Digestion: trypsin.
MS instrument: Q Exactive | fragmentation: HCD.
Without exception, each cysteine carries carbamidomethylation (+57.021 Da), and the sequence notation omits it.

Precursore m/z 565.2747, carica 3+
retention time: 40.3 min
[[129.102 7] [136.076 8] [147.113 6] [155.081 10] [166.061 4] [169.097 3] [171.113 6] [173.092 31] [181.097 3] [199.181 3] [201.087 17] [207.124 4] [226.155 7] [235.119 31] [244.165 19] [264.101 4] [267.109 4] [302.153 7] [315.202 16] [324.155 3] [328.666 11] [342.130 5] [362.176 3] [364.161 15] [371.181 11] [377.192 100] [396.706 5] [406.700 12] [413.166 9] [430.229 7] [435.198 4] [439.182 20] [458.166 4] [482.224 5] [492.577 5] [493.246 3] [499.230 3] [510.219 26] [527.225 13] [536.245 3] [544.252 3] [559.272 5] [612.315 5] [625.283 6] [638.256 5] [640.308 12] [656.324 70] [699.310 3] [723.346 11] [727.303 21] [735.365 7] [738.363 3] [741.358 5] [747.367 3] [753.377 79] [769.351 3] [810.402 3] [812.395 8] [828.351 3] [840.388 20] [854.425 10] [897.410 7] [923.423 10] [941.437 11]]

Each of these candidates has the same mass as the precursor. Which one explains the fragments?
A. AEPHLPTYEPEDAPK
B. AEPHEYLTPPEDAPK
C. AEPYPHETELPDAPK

AEPHEYLTPPEDAPK (B).

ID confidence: 99%
Interpreted peaks: 129.102 (y(1)-H2O) | 136.076 (imm Y) | 147.113 (y(1)) | 169.097 (int(AP)) | 173.092 (a(2)) | 201.087 (b(2)) | 207.124 (int(PH-CO)) | 226.155 (y(2)-H2O) | 235.119 (int(PH)) | 244.165 (y(2)) | 267.109 (int(HE)) | 315.202 (y(3)) | 324.155 (int(PPE)) | 328.666 (y(6) 2+) | 342.130 (int(PED)) | 364.161 (int(EPH)) | 377.192 (y(7) 2+) | 413.166 (int(PEDA)) | 430.229 (y(4)) | 435.198 (b(4)) | 439.182 (int(PPED)) | 510.219 (int(PPEDA)) | 527.225 (int(PHEY)) | 559.272 (y(5)) | 640.308 (int(PHEYL)) | 656.324 (y(6)) | 699.310 (a(6)) | 727.303 (b(6)) | 735.365 (y(7)-H2O) | 738.363 (y(13)-H2O 2+) | 741.358 (int(PHEYLT)) | 747.367 (y(13) 2+) | 753.377 (y(7)) | 812.395 (a(7)) | 840.388 (b(7)) | 854.425 (y(8)) | 923.423 (b(8)-H2O) | 941.437 (b(8))